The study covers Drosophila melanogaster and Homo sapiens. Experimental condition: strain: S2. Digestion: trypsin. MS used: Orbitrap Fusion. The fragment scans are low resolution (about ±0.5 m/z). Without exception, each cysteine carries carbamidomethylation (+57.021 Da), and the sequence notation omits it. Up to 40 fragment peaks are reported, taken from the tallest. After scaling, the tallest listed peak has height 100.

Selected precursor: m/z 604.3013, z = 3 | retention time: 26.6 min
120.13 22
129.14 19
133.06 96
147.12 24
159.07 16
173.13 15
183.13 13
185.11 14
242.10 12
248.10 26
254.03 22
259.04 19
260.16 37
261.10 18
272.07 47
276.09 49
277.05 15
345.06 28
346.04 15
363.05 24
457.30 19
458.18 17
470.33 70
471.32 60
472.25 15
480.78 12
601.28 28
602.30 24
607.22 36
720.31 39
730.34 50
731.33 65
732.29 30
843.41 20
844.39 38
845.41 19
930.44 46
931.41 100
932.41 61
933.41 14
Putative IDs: {"QKNEDFDTLLSMEIK": "probable"}
Theoretical neutral mass: 1809.8819 Da
Error: +0.1 ppm
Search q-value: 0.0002
Protein match: RE62284p (Ced-12, Q8MS15)
Residues: 679-693
Observed mass: 1809.882 Da
Labelled peaks:
147.12	y1+
260.16	y2+
607.22	y5+
720.31	y6+
242.10	y2-H2O+
480.78	b8-H2O++
129.14	b2++ or y1-H2O+
120.13	imm(F)